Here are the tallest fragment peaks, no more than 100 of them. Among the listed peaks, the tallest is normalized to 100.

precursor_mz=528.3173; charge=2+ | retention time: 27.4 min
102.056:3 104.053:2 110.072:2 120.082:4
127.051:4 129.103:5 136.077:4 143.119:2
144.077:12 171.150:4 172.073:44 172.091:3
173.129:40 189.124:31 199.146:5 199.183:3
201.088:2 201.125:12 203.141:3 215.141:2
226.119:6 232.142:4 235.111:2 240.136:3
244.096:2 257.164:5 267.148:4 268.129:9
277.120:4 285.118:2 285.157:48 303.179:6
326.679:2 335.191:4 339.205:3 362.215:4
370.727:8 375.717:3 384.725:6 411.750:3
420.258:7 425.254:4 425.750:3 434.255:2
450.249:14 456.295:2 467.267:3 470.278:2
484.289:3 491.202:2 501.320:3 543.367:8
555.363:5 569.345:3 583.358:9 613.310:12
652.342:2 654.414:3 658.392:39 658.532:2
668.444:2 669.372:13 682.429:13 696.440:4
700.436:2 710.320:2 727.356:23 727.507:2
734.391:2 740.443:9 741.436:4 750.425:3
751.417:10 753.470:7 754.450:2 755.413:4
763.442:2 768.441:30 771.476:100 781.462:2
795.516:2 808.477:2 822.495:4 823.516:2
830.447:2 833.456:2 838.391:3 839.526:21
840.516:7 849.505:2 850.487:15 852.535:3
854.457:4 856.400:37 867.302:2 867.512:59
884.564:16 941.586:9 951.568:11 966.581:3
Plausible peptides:
#1 NGLIDRVVVA	99%
Precursor error: +6.2 ppm
Explained intensity: 59%
Backbone bonds with an ion: 9 of 9
Measured neutral mass: 1054.620 Da
Peptide ends: one end was not made by the enzyme
Ion assignments: {"189.124": "y2", "543.367": "y5", "658.392": "y6", "771.476": "y7", "884.564": "y8", "941.586": "y9", "172.073": "b2", "285.157": "b3", "669.372": "b6", "335.191": "b6²⁺", "768.441": "b7", "384.725": "b7²⁺", "867.512": "b8", "434.255": "b8²⁺", "966.581": "b9", "753.470": "y7-H2O", "754.450": "y7-NH3", "267.148": "b3-H2O", "268.129": "b3-NH3", "652.342": "b6-NH3", "326.679": "b6-NH3²⁺", "750.425": "b7-H2O", "751.417": "b7-NH3", "375.717": "b7-H2O²⁺", "849.505": "b8-H2O", "850.487": "b8-NH3", "425.254": "b8-H2O²⁺", "425.750": "b8-NH3²⁺", "144.077": "a2", "257.164": "a3", "740.443": "a7", "171.150": "internal VV-CO", "199.146": "internal VV", "470.278": "internal DRVV", "484.289": "internal IDRV"}

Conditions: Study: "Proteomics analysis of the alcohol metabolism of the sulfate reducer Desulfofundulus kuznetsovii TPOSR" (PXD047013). The sample was prepared from Desulfofundulus sp. TPOSR. Conditions of this sample: strain: TPOSR (DSM 110707); genome: GCF_011393055.1; material: cells; treatment: methanol (20 mM) as electron donor; time: mid-exponential phase. The digestion used trypsin. The peptide ions were fragmented by HCD; the mass spectrometer was Orbitrap Exploris 480.